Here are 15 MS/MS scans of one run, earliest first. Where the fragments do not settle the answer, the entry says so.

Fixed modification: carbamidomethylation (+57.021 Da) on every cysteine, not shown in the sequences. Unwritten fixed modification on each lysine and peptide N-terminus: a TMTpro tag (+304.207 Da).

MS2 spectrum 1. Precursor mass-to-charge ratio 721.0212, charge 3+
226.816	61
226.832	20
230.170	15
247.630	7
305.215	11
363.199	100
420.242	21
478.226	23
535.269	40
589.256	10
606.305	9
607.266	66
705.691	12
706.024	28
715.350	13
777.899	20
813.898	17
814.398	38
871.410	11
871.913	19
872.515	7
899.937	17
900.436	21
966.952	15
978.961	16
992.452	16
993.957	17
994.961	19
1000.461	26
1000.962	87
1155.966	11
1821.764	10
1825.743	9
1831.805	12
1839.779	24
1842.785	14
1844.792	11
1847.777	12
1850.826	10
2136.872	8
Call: DDAT(+27.99)GNKTDEDSTR (45%) / DDATGNKT(+27.99)DEDSTR (40%)
The fragments leave the site open.
Ion assignments (top candidate):
226.816	61	unknown
226.832	20	unknown
230.170	15	unknown
247.630	7	unknown
305.215	11	whole tag
363.199	100	y3
420.242	21	b1
478.226	23	y4
535.269	40	b2
589.256	10	y5-H2O
606.305	9	b3
607.266	66	y5
705.691	12	unknown
706.024	28	unknown
715.350	13	p-NH3^3
777.899	20	b9^2
813.898	17	y12^2
814.398	38	unknown
871.410	11	y13^2
871.913	19	y13^2 iso1
872.515	7	unknown
899.937	17	b11^2
900.436	21	b11^2 iso1
966.952	15	unknown
978.961	16	unknown
992.452	16	unknown
993.957	17	unknown
994.961	19	unknown
1000.461	26	unknown
1000.962	87	unknown
1155.966	11	unknown
1821.764	10	unknown
1825.743	9	unknown
1831.805	12	unknown
1839.779	24	unknown
1842.785	14	unknown
1844.792	11	unknown
1847.777	12	unknown
1850.826	10	unknown
2136.872	8	unknown

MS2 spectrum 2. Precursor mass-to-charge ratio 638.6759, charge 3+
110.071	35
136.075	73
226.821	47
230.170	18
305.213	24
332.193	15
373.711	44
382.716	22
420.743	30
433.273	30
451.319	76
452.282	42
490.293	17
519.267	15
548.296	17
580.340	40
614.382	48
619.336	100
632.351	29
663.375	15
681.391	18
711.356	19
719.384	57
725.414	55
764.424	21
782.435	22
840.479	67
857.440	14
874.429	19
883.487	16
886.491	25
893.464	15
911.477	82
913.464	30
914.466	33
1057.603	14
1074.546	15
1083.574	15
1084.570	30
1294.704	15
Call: FQTTEYPT(+27.99)YK (90%)
Calculated monoisotopic mass: 1913.0068 Da
Intensity explained: 50%
Bond coverage: 8 of 9
Ion assignments:
110.071	35	unknown
136.075	73	imm. Y
226.821	47	unknown
230.170	18	unknown
305.213	24	whole tag
332.193	15	unknown
373.711	44	unknown
382.716	22	unknown
420.743	30	y4^2
433.273	30	unknown
451.319	76	y1
452.282	42	b1
490.293	17	unknown
519.267	15	unknown
548.296	17	unknown
580.340	40	b2
614.382	48	y2
619.336	100	unknown
632.351	29	unknown
663.375	15	b3-H2O
681.391	18	b3
711.356	19	unknown
719.384	57	unknown
725.414	55	y3-H2O
764.424	21	b4-H2O
782.435	22	b4
840.479	67	y4
857.440	14	unknown
874.429	19	unknown
883.487	16	a5
886.491	25	unknown
893.464	15	b5-H2O
911.477	82	b5
913.464	30	unknown
914.466	33	unknown
1057.603	14	unknown
1074.546	15	b6
1083.574	15	unknown
1084.570	30	unknown
1294.704	15	unknown

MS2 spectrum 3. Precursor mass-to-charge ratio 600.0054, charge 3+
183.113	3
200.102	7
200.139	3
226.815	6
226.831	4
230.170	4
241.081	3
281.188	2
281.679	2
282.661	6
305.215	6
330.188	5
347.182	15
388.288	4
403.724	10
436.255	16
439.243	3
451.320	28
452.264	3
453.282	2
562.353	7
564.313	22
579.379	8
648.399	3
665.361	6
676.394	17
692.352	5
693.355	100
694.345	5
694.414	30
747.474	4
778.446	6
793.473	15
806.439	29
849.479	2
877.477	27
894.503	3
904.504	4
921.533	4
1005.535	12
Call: MQELAQVS(+27.99)QK (90%)
Calculated monoisotopic mass: 1796.9952 Da
Intensity explained: 73%
Bond coverage: 8 of 9
Ion assignments:
183.113	3	unknown
200.102	7	int(AQ)
200.139	3	unknown
226.815	6	unknown
226.831	4	unknown
230.170	4	unknown
241.081	3	unknown
281.188	2	unknown
281.679	2	y2-NH3^2
282.661	6	unknown
305.215	6	whole tag
330.188	5	unknown
347.182	15	unknown
388.288	4	unknown
403.724	10	unknown
436.255	16	b1
439.243	3	unknown
451.320	28	y1
452.264	3	y5-H2O^2
453.282	2	unknown
562.353	7	y2-NH3
564.313	22	b2
579.379	8	y2
648.399	3	unknown
665.361	6	a3
676.394	17	y3-H2O
692.352	5	unknown
693.355	100	b3
694.345	5	unknown
694.414	30	unknown
747.474	4	unknown
778.446	6	a4
793.473	15	y4
806.439	29	b4
849.479	2	a5
877.477	27	b5
894.503	3	unknown
904.504	4	y5-NH3
921.533	4	y5
1005.535	12	b6

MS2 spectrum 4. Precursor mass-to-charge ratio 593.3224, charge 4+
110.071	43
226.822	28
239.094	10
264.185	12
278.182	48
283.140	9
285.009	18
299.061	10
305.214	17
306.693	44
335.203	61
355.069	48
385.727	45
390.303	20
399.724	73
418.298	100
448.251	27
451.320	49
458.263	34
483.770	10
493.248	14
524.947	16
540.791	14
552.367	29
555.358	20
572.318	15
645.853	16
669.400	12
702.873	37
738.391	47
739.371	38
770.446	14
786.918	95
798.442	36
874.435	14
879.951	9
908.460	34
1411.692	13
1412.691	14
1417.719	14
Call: LHGGEPANFLDVGGGATK, carrying a sodium ion in place of a proton (+21.982 Da) at an undetermined site (90%)
Ion assignments:
110.071	43	imm. H
226.822	28	unknown
239.094	10	unknown
264.185	12	unknown
278.182	48	b2^2
283.140	9	int(PAN)
285.009	18	unknown
299.061	10	unknown
305.214	17	whole tag
306.693	44	b3^2
335.203	61	b4^2
355.069	48	unknown
385.727	45	unknown
390.303	20	a1
399.724	73	b5^2
418.298	100	b1
448.251	27	b6^2
451.320	49	y1
458.263	34	unknown
483.770	10	b7^2
493.248	14	unknown
524.947	16	unknown
540.791	14	b8^2
552.367	29	y2
555.358	20	b2
572.318	15	y9^2
645.853	16	y10^2
669.400	12	b4
702.873	37	y11^2
738.391	47	y12^2
739.371	38	b11^2
770.446	14	a5
786.918	95	y13^2
798.442	36	b5
874.435	14	b15^2
879.951	9	y15^2
908.460	34	y16^2
1411.692	13	unknown
1412.691	14	unknown
1417.719	14	unknown

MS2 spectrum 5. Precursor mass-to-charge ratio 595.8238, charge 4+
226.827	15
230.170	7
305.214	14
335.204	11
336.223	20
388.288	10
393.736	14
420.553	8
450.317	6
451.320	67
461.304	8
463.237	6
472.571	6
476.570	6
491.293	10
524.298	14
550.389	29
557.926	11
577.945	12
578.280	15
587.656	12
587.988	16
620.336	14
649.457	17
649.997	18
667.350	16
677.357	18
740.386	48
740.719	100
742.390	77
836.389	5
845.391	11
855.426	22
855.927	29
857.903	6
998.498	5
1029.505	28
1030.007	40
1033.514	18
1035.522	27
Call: WEGITRPYSAEDVVK and a sodium ion in place of a proton (+21.982 Da), position not fixed by the fragments (90%)
Ion assignments:
226.827	15	unknown
230.170	7	unknown
305.214	14	whole tag
335.204	11	unknown
336.223	20	unknown
388.288	10	unknown
393.736	14	y4^2
420.553	8	unknown
450.317	6	unknown
451.320	67	y1
461.304	8	unknown
463.237	6	unknown
472.571	6	unknown
476.570	6	unknown
491.293	10	b1
524.298	14	b6^2
550.389	29	y2
557.926	11	unknown
577.945	12	unknown
578.280	15	unknown
587.656	12	y13^3
587.988	16	y13^3 iso1
620.336	14	b2
649.457	17	y3
649.997	18	unknown
667.350	16	y9^2
677.357	18	b3
740.386	48	unknown
740.719	100	unknown
742.390	77	unknown
836.389	5	unknown
845.391	11	unknown
855.426	22	unknown
855.927	29	unknown
857.903	6	b12-NH3^2
998.498	5	unknown
1029.505	28	unknown
1030.007	40	unknown
1033.514	18	unknown
1035.522	27	unknown

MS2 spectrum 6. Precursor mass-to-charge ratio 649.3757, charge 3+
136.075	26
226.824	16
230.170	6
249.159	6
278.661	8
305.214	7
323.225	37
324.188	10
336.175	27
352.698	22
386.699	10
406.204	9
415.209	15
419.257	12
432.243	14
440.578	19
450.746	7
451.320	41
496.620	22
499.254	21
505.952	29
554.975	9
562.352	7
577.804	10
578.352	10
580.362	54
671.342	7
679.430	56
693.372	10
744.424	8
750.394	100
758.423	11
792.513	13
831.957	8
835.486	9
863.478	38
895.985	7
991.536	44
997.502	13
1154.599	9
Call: TTAS(+27.99)GLQYIVEK (75%) / TT(+27.99)ASGLQYIVEK (5%) / T(+27.99)TASGLQYIVEK (5%)
The fragments leave the site open.
Ion assignments (top candidate):
136.075	26	imm. Y
226.824	16	unknown
230.170	6	unknown
249.159	6	unknown
278.661	8	unknown
305.214	7	whole tag
323.225	37	unknown
324.188	10	unknown
336.175	27	unknown
352.698	22	unknown
386.699	10	unknown
406.204	9	unknown
415.209	15	unknown
419.257	12	unknown
432.243	14	unknown
440.578	19	unknown
450.746	7	unknown
451.320	41	y1
496.620	22	unknown
499.254	21	unknown
505.952	29	unknown
554.975	9	unknown
562.352	7	y2-H2O
577.804	10	unknown
578.352	10	b3
580.362	54	y2
671.342	7	unknown
679.430	56	y3
693.372	10	b4
744.424	8	unknown
750.394	100	b5
758.423	11	unknown
792.513	13	y4
831.957	8	unknown
835.486	9	a6
863.478	38	b6
895.985	7	unknown
991.536	44	b7
997.502	13	unknown
1154.599	9	b8

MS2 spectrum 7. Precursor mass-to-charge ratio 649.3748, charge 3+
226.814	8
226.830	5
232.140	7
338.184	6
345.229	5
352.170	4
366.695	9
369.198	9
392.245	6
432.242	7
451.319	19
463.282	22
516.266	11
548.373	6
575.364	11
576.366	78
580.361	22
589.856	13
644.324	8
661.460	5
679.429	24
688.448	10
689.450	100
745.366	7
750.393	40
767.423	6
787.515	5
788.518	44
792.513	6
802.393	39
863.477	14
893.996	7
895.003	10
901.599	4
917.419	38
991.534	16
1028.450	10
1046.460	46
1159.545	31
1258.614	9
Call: TTAS(+27.99)GLQYIVEK (35%) / TT(+27.99)ASGLQYIVEK (25%) / T(+27.99)TASGLQYIVEK (25%)
The fragments leave the site open.
Ion assignments (top candidate):
226.814	8	unknown
226.830	5	unknown
232.140	7	unknown
338.184	6	unknown
345.229	5	unknown
352.170	4	unknown
366.695	9	unknown
369.198	9	unknown
392.245	6	unknown
432.242	7	unknown
451.319	19	y1
463.282	22	unknown
516.266	11	unknown
548.373	6	unknown
575.364	11	unknown
576.366	78	unknown
580.361	22	y2
589.856	13	y7-H2O^2
644.324	8	unknown
661.460	5	unknown
679.429	24	y3
688.448	10	unknown
689.450	100	unknown
745.366	7	unknown
750.393	40	b5
767.423	6	unknown
787.515	5	unknown
788.518	44	unknown
792.513	6	y4
802.393	39	unknown
863.477	14	b6
893.996	7	unknown
895.003	10	unknown
901.599	4	unknown
917.419	38	unknown
991.534	16	b7
1028.450	10	unknown
1046.460	46	unknown
1159.545	31	unknown
1258.614	9	unknown

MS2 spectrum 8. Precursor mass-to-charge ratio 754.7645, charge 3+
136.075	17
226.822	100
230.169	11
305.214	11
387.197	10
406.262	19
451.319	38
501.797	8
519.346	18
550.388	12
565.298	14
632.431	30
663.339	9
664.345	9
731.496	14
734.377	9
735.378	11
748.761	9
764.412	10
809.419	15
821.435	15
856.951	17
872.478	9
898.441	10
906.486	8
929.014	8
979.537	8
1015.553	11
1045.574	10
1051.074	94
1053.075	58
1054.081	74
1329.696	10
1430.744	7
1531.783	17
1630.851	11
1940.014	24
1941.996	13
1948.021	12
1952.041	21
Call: TLLVTTGSEAVENAVK + a sodium ion in place of a proton (+21.982 Da) (site open) (90%)
Ion assignments:
136.075	17	unknown
226.822	100	unknown
230.169	11	unknown
305.214	11	whole tag
387.197	10	unknown
406.262	19	b1
451.319	38	y1
501.797	8	unknown
519.346	18	b2
550.388	12	y2
565.298	14	unknown
632.431	30	b3
663.339	9	unknown
664.345	9	unknown
731.496	14	b4
734.377	9	unknown
735.378	11	unknown
748.761	9	p-H2O^3
764.412	10	unknown
809.419	15	unknown
821.435	15	unknown
856.951	17	unknown
872.478	9	y14^2
898.441	10	unknown
906.486	8	unknown
929.014	8	y15^2
979.537	8	unknown
1015.553	11	unknown
1045.574	10	unknown
1051.074	94	unknown
1053.075	58	unknown
1054.081	74	unknown
1329.696	10	y10
1430.744	7	y11
1531.783	17	y12
1630.851	11	y13
1940.014	24	unknown
1941.996	13	unknown
1948.021	12	unknown
1952.041	21	unknown

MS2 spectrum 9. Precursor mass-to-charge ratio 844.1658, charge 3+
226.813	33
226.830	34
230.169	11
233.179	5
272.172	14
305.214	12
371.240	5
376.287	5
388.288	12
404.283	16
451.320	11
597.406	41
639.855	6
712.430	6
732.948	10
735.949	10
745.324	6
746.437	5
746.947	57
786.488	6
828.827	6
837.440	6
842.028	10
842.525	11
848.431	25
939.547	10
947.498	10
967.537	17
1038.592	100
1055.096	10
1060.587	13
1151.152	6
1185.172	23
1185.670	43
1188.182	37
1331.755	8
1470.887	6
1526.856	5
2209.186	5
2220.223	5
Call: VT(+27.99)AEDVLKPGTADILVPR (85%)
Calculated monoisotopic mass: 2529.4663 Da
Intensity explained: 56%
Bond coverage: 9 of 17
Ion assignments:
226.813	33	unknown
226.830	34	unknown
230.169	11	unknown
233.179	5	unknown
272.172	14	y2
305.214	12	whole tag
371.240	5	y3
376.287	5	a1
388.288	12	unknown
404.283	16	b1
451.320	11	unknown
597.406	41	y5
639.855	6	unknown
712.430	6	y6
732.948	10	unknown
735.949	10	y11^2
745.324	6	unknown
746.437	5	unknown
746.947	57	b8^2
786.488	6	unknown
828.827	6	unknown
837.440	6	unknown
842.028	10	y13^2
842.525	11	y13^2 iso1
848.431	25	b5
939.547	10	unknown
947.498	10	b6
967.537	17	b13^2
1038.592	100	y10
1055.096	10	y17-H2O^2
1060.587	13	b7
1151.152	6	unknown
1185.172	23	unknown
1185.670	43	unknown
1188.182	37	unknown
1331.755	8	unknown
1470.887	6	y11
1526.856	5	unknown
2209.186	5	unknown
2220.223	5	unknown

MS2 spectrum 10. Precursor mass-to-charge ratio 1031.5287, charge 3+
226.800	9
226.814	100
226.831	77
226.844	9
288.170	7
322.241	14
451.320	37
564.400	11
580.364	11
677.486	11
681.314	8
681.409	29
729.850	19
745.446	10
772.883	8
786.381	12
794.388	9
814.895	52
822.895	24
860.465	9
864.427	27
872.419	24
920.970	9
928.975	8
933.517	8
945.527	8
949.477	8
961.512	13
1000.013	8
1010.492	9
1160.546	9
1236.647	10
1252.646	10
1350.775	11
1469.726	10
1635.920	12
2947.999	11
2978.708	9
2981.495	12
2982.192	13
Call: no reliable match

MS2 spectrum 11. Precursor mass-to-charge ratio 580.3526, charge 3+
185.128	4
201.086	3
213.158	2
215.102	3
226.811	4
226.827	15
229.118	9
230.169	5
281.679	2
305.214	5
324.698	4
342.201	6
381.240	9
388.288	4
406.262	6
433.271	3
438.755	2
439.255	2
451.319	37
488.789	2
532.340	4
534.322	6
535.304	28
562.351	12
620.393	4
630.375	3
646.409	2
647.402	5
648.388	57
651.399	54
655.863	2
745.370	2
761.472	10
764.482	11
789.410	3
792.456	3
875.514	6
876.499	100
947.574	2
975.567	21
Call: TQ(+0.98)LIDVIAEK (99%)
Calculated monoisotopic mass: 1738.0373 Da
Intensity explained: 83%
Bond coverage: 8 of 9
Ion assignments:
185.128	4	int(IA)
201.086	3	int(AE)
213.158	2	int(VI)
215.102	3	int(DV)
226.811	4	unknown
226.827	15	unknown
229.118	9	int(ID)
230.169	5	unknown
281.679	2	y2-H2O^2
305.214	5	whole tag
324.698	4	unknown
342.201	6	int(LID)
381.240	9	unknown
388.288	4	unknown
406.262	6	b1
433.271	3	unknown
438.755	2	unknown
439.255	2	unknown
451.319	37	y1
488.789	2	unknown
532.340	4	unknown
534.322	6	unknown
535.304	28	b2
562.351	12	y2-H2O
620.393	4	a3
630.375	3	b3-H2O
646.409	2	unknown
647.402	5	unknown
648.388	57	b3
651.399	54	y3
655.863	2	unknown
745.370	2	unknown
761.472	10	b4
764.482	11	y4
789.410	3	unknown
792.456	3	unknown
875.514	6	unknown
876.499	100	b5
947.574	2	a6
975.567	21	b6

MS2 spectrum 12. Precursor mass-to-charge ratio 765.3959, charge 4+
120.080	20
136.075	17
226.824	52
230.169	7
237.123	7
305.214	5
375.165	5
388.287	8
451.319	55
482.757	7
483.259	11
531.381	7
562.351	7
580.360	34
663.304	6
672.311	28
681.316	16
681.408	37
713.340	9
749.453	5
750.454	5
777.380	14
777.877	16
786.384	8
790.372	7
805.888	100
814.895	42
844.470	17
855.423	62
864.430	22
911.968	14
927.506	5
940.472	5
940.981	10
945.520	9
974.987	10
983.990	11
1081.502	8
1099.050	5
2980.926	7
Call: not identified

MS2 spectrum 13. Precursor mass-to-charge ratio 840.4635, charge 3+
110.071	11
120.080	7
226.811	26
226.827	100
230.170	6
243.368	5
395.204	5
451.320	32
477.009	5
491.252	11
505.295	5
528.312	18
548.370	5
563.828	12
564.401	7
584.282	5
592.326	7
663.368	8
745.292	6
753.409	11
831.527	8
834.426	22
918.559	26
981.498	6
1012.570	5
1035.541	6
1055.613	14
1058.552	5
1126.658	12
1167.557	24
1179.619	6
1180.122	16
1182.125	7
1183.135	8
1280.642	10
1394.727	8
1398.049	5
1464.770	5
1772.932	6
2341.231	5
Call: EASAGNFADLLAHSD(-18.01)GLIK (80%)
Ion assignments:
110.071	11	imm. H
120.080	7	imm. F
226.811	26	unknown
226.827	100	unknown
230.170	6	unknown
243.368	5	unknown
395.204	5	unknown
451.320	32	y1
477.009	5	unknown
491.252	11	unknown
505.295	5	b2
528.312	18	y7^2
548.370	5	unknown
563.828	12	y8^2
564.401	7	y2
584.282	5	unknown
592.326	7	b3
663.368	8	b4
745.292	6	unknown
753.409	11	unknown
831.527	8	y5
834.426	22	b6
918.559	26	y6
981.498	6	b7
1012.570	5	unknown
1035.541	6	unknown
1055.613	14	y7
1058.552	5	unknown
1126.658	12	y8
1167.557	24	b9
1179.619	6	unknown
1180.122	16	unknown
1182.125	7	unknown
1183.135	8	unknown
1280.642	10	b10
1394.727	8	unknown
1398.049	5	unknown
1464.770	5	b12
1772.932	6	unknown
2341.231	5	unknown

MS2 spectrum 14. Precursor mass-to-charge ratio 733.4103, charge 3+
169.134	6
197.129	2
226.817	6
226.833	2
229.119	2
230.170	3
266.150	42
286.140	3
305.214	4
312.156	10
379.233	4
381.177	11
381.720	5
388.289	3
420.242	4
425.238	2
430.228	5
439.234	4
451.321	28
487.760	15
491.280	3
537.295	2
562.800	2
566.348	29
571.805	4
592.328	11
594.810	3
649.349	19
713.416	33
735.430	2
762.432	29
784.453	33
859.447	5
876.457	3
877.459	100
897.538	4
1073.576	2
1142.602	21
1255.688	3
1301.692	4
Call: DATGIDPVS(+27.99)LIAFDK (90%)
Calculated monoisotopic mass: 2197.2127 Da
Intensity explained: 71%
Bond coverage: 12 of 14
Ion assignments:
169.134	6	int(PV-CO)
197.129	2	int(PV)
226.817	6	unknown
226.833	2	unknown
229.119	2	int(ID)
230.170	3	unknown
266.150	42	unknown
286.140	3	int(GID)
305.214	4	whole tag
312.156	10	int(DPV)
379.233	4	unknown
381.177	11	unknown
381.720	5	unknown
388.289	3	unknown
420.242	4	b1
425.238	2	int(IDPV)
430.228	5	unknown
439.234	4	unknown
451.321	28	y1
487.760	15	unknown
491.280	3	b2
537.295	2	unknown
562.800	2	unknown
566.348	29	y2
571.805	4	unknown
592.328	11	b3
594.810	3	unknown
649.349	19	b4
713.416	33	y3
735.430	2	unknown
762.432	29	b5
784.453	33	y4
859.447	5	b6-H2O
876.457	3	unknown
877.459	100	b6
897.538	4	y5
1073.576	2	b8
1142.602	21	unknown
1255.688	3	unknown
1301.692	4	b10

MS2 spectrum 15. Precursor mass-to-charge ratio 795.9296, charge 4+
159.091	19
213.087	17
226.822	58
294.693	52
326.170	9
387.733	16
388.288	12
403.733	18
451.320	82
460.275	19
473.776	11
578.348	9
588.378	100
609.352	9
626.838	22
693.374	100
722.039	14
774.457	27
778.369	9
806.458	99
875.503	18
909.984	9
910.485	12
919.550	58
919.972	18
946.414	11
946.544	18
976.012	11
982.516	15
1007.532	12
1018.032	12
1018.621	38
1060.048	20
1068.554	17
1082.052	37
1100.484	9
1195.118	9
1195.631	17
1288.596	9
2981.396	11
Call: SSVDILVPDLPESVADATVATWHK, carrying a sodium ion in place of a proton (+21.982 Da) at an undetermined site (90%)
Ion assignments:
159.091	19	imm. W
213.087	17	int(PD)
226.822	58	unknown
294.693	52	y2^2
326.170	9	int(PDL)
387.733	16	y3^2
388.288	12	unknown
403.733	18	unknown
451.320	82	y1
460.275	19	unknown
473.776	11	y5^2
578.348	9	b3
588.378	100	y2
609.352	9	y8^2
626.838	22	unknown
693.374	100	b4
722.039	14	unknown
774.457	27	y3
778.369	9	unknown
806.458	99	b5
875.503	18	y4
909.984	9	unknown
910.485	12	unknown
919.550	58	b6
919.972	18	unknown
946.414	11	unknown
946.544	18	y5
976.012	11	y15^2
982.516	15	unknown
1007.532	12	unknown
1018.032	12	unknown
1018.621	38	unknown
1060.048	20	unknown
1068.554	17	unknown
1082.052	37	y17^2
1100.484	9	unknown
1195.118	9	unknown
1195.631	17	unknown
1288.596	9	unknown
2981.396	11	unknown

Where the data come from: The peptides result from digestion with trypsin. Analysis was carried out on Orbitrap Fusion Lumos.